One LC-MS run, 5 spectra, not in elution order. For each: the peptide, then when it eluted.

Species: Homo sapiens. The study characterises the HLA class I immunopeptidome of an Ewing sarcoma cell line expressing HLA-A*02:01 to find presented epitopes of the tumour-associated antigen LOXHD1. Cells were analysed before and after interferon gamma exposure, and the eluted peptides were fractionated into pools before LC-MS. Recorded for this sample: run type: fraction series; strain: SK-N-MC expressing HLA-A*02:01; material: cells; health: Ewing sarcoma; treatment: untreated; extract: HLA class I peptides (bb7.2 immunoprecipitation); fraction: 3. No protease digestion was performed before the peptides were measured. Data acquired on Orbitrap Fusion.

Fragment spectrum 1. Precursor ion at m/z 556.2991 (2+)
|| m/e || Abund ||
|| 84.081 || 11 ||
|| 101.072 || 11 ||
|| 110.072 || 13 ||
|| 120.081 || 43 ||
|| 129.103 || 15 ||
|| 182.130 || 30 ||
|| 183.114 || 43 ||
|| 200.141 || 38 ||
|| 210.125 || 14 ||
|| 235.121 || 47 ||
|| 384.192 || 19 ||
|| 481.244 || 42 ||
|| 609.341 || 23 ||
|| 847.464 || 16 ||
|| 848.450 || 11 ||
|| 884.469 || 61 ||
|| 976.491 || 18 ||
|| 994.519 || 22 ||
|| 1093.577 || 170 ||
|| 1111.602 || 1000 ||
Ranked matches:
1. QVFQKPHEV (prob. 99%)
Peak labels:
| m/z | ion |
|---|---|
| 84.081 | Imm-K-NH3 |
| 101.072 | a1 |
| 110.072 | Imm-H |
| 120.081 | Imm-F |
| 200.141 | a2 |
| 210.125 | b2-H2O |
| 384.192 | y3 |
| 481.244 | y4 |
| 609.341 | y5 |
| 847.464 | b7-H2O |
| 848.450 | b7-NH3 |
| 884.469 | y7 |
| 994.519 | b8 |
| 1111.602 | precursor |
Elution time: 29.9 minutes

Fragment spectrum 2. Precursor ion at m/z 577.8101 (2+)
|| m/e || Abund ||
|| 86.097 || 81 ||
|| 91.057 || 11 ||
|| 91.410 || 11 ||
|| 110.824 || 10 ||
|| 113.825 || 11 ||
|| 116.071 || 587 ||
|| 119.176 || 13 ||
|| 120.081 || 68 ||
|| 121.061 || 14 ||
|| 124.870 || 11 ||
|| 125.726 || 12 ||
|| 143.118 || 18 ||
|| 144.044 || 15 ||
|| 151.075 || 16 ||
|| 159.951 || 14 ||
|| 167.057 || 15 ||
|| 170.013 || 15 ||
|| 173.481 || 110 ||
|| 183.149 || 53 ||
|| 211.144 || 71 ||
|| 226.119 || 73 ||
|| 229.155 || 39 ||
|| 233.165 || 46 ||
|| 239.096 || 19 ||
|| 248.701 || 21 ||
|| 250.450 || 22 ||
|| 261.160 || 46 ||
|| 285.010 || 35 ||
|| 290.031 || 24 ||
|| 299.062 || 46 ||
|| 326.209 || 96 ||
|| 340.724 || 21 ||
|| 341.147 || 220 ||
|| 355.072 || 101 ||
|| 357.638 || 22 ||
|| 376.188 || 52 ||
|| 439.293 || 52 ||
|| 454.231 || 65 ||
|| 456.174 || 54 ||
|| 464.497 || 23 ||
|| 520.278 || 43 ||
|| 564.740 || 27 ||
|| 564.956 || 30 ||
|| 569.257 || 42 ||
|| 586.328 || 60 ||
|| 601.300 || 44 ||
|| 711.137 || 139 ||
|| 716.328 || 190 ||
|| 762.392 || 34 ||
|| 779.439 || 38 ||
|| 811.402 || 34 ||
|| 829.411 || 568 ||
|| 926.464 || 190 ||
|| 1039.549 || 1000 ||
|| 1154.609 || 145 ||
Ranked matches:
1. FLDPQDLPLP (prob. 99%)
Peak labels:
| m/z | ion |
|---|---|
| 86.097 | Imm-L/I |
| 116.071 | y1 |
| 120.081 | Imm-F |
| 211.144 | y2-H2O |
| 226.119 | internal PQ |
| 229.155 | y2 |
| 233.165 | a2 |
| 261.160 | b2 |
| 326.209 | y3 |
| 341.147 | internal DPQ |
| 376.188 | b3 |
| 439.293 | y4 |
| 454.231 | internal LDPQ |
| 456.174 | internal DPQD |
| 601.300 | b5 |
| 716.328 | b6 |
| 779.439 | y7 |
| 811.402 | b7-H2O |
| 829.411 | b7 |
| 926.464 | b8 |
| 1039.549 | b9 |
| 1154.609 | precursor |
Elution time: 105.2 minutes

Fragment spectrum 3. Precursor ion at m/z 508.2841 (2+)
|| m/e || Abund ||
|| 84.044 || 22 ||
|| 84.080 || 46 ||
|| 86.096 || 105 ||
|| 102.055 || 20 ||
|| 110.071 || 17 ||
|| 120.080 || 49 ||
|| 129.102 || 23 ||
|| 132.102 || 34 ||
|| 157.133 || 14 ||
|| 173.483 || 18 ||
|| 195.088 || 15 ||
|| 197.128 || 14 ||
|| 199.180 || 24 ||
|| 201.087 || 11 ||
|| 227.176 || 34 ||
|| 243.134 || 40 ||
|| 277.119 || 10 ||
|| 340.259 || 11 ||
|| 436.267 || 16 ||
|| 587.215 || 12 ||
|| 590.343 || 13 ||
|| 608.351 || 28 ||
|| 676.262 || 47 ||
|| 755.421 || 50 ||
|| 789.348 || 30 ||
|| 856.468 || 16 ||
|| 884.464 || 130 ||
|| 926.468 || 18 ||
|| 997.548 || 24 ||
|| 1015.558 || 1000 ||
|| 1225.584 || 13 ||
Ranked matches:
1. KLGHATFEL (prob. 99%)
Peak labels:
| m/z | ion |
|---|---|
| 84.044 | Imm-E-H2O |
| 84.080 | Imm-K-NH3 |
| 86.096 | Imm-L/I |
| 102.055 | Imm-E |
| 110.071 | Imm-H |
| 120.080 | Imm-F |
| 132.102 | y1 |
| 243.134 | y2-H2O |
| 436.267 | b4 |
| 590.343 | b6-H2O |
| 608.351 | b6 |
| 755.421 | b7 |
| 856.468 | a8 |
| 884.464 | b8 |
| 1015.558 | precursor |
Elution time: 51.9 minutes

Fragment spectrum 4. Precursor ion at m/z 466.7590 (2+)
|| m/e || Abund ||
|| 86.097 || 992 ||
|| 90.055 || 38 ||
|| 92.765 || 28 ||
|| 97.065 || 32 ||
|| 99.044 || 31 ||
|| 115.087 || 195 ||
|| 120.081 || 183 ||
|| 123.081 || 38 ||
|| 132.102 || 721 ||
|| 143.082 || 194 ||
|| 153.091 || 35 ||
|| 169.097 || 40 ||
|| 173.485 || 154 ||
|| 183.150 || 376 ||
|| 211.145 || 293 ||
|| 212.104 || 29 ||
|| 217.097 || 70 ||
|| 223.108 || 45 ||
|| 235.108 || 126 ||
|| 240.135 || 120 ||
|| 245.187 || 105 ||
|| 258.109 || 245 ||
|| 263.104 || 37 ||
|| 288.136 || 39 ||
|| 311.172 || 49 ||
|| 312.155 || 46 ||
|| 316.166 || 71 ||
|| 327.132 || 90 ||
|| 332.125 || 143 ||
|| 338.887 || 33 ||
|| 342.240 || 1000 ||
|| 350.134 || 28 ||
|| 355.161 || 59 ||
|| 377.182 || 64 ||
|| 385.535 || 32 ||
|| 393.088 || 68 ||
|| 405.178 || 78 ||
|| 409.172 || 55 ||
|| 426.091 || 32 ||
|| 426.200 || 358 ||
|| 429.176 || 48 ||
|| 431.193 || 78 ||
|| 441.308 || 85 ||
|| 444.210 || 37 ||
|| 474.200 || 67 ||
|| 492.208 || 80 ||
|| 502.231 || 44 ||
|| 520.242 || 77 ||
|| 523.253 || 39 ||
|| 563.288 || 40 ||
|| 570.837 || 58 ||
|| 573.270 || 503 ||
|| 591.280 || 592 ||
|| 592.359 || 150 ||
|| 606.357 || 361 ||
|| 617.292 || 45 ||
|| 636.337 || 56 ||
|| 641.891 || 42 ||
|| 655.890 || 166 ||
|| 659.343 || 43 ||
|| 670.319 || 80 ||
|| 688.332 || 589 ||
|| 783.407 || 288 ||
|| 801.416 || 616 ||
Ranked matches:
1. AADFSVPLI (prob. 99%)
Peak labels:
| m/z | ion |
|---|---|
| 86.097 | Imm-L/I |
| 115.087 | a2 |
| 120.081 | Imm-F |
| 132.102 | y1 |
| 143.082 | b2 |
| 183.150 | internal PL-CO |
| 211.145 | internal PL |
| 217.097 | internal FS-H2O |
| 235.108 | internal FS |
| 245.187 | y2 |
| 258.109 | b3 |
| 263.104 | internal DF |
| 332.125 | internal DFS-H2O |
| 342.240 | y3 |
| 350.134 | internal DFS |
| 377.182 | a4 |
| 405.178 | b4 |
| 441.308 | y4 |
| 474.200 | b5-H2O |
| 492.208 | b5 |
| 563.288 | a6 |
| 573.270 | b6-H2O |
| 591.280 | b6 |
| 670.319 | b7-H2O |
| 688.332 | b7 |
| 783.407 | b8-H2O |
| 801.416 | b8 |
Elution time: 100.3 minutes

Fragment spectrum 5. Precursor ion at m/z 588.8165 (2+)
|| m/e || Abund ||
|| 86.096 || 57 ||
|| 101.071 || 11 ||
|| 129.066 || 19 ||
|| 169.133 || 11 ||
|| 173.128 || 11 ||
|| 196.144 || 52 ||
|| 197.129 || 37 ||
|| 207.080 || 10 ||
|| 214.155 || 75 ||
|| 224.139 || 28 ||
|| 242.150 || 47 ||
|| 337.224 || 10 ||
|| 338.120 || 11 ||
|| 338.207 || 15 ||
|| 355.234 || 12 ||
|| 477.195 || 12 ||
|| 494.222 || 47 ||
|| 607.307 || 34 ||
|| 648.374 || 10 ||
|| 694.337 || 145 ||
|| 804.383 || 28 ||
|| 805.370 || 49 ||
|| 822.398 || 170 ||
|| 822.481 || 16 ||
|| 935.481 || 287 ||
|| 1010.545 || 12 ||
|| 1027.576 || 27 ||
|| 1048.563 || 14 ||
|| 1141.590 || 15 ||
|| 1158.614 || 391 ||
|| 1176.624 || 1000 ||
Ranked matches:
1. QIIQSIRMGM (prob. 99%)
Peak labels:
| m/z | ion |
|---|---|
| 86.096 | Imm-L/I |
| 101.071 | a1 |
| 207.080 | y2 |
| 214.155 | a2 |
| 224.139 | b2-H2O |
| 242.150 | b2 |
| 337.224 | b3-H2O |
| 338.120 | y3 |
| 338.207 | b3-NH3 |
| 355.234 | b3 |
| 477.195 | y4-NH3 |
| 494.222 | y4 |
| 607.307 | y5 |
| 694.337 | y6 |
| 804.383 | y7-H2O |
| 805.370 | y7-NH3 |
| 822.398 | y7 |
| 822.481 | b7-NH3 |
| 935.481 | y8 |
| 1010.545 | b9-NH3 |
| 1027.576 | b9 |
| 1048.563 | y9 |
| 1176.624 | precursor |
Elution time: 67.1 minutes